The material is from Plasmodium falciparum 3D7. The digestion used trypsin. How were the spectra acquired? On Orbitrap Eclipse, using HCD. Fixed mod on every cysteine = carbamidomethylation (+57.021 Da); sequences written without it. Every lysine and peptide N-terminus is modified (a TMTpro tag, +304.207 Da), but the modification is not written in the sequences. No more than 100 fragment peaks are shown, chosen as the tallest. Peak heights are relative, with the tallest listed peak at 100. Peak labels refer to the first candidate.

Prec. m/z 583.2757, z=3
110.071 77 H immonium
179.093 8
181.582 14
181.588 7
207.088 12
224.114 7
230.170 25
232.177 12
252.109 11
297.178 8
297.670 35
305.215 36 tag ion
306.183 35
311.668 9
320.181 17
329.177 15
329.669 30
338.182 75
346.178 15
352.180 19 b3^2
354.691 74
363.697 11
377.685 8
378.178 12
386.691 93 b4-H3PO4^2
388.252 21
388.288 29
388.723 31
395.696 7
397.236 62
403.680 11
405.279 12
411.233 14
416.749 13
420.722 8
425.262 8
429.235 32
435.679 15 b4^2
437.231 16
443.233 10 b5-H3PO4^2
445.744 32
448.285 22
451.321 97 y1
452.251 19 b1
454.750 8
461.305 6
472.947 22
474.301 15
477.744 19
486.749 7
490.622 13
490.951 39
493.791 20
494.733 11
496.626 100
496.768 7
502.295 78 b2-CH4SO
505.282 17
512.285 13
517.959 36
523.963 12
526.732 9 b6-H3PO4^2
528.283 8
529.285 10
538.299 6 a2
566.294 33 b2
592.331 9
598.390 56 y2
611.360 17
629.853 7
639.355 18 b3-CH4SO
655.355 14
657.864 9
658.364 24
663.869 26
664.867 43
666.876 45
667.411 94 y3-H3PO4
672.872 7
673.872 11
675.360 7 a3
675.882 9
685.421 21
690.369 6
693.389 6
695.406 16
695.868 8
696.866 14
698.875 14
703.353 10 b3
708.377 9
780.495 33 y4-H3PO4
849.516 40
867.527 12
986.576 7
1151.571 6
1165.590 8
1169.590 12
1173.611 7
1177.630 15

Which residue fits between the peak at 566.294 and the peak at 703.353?
The match is histidine (H): gap 137.059, residue mass 137.059.

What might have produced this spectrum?
1) M[Oxidation]NHS[Phospho]LS[Phospho]FK, 99%

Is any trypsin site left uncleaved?
No, none.